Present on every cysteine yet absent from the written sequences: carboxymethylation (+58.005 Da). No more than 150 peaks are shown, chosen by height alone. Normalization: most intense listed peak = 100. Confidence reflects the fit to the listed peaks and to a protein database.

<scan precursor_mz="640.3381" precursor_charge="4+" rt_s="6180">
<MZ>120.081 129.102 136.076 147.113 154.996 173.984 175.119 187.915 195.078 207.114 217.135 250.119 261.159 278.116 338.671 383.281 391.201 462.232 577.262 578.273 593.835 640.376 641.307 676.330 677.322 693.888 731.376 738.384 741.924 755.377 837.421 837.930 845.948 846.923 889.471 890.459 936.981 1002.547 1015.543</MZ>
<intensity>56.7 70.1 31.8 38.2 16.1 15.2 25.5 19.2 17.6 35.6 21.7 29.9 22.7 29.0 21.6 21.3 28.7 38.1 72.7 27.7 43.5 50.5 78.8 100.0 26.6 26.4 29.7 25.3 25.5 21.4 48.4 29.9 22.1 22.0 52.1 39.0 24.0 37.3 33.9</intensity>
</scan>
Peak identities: y1 +K = 147.113 | y4 +NNS = 462.232 | y5 +D = 577.262 | y6 +V = 676.330 | y6++ = 338.671 | y15++ = 845.948 | b3 +ILR = 383.281 | b7 = 755.377 | b9 +LF = 1015.543 | b13++ = 741.924 | y1-H2O = 129.102 | y15-NH3++ = 837.421 | internal LF = 261.159 | imm. F = 120.081
Ranking:
1. ILRPGGCLFLKEPVETAVDNNSK | 90%
Molecular formula: C112H184N30O36S; Monoisotopic mass: 2557.3210 Da; Precursor mass error: +0.9 ppm; Cleavages seen: 9 of 22; Neutral mass: 2557.323 Da; Order not shown by the fragments: I1-R3, P4-C7, L10-P13, V14-A17, N20-S22

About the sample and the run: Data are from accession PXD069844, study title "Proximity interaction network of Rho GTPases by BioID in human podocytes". Material from Homo sapiens was analysed. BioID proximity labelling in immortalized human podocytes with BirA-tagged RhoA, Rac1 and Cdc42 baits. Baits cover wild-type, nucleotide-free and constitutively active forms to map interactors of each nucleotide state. Conditions of this sample: material: immortalized podocytes, streptavidin pulldown; treatment: BioID bait Rac1; genotype: wild type. Enzyme: trypsin. Note that the instrument was Orbitrap Fusion.